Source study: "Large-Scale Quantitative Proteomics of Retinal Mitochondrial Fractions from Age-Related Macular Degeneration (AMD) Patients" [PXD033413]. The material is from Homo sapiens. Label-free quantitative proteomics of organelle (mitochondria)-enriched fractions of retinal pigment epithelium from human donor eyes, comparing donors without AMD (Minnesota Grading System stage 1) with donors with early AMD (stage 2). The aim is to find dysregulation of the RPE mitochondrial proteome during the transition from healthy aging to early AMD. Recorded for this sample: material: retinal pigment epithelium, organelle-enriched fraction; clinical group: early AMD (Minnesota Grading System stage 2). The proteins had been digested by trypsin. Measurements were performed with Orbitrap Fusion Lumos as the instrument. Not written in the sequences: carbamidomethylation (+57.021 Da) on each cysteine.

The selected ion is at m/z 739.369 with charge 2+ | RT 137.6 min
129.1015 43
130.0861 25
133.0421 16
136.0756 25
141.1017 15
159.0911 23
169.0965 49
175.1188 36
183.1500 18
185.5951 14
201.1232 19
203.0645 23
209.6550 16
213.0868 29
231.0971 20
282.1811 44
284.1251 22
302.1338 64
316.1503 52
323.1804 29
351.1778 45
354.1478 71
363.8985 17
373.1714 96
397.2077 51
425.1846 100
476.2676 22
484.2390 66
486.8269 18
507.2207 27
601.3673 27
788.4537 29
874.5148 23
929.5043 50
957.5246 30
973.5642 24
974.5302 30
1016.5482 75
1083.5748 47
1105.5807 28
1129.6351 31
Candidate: [+27.9949]-TTAAMWALQTVEK
Confidence: possible, 50%
Other possibilities: TT[+27.9949]AAMWALQTVEK - unlikely, 20%; T[+27.9949]TAAMWALQTVEK - unlikely, 20%
Measured neutral mass: 1476.723 Da
Identified fragments (first sequence): b4 (373.1714) | b3 (302.1338) | y1-18 (129.1015) | y8 (974.5302) | y7 (788.4537) | b2-18 (213.0868) | y9 (1105.5807) | y1-17 (130.0861) | W immonium (159.0911) | y4 (476.2676) | b3-18 (284.1251) | b2 (231.0971)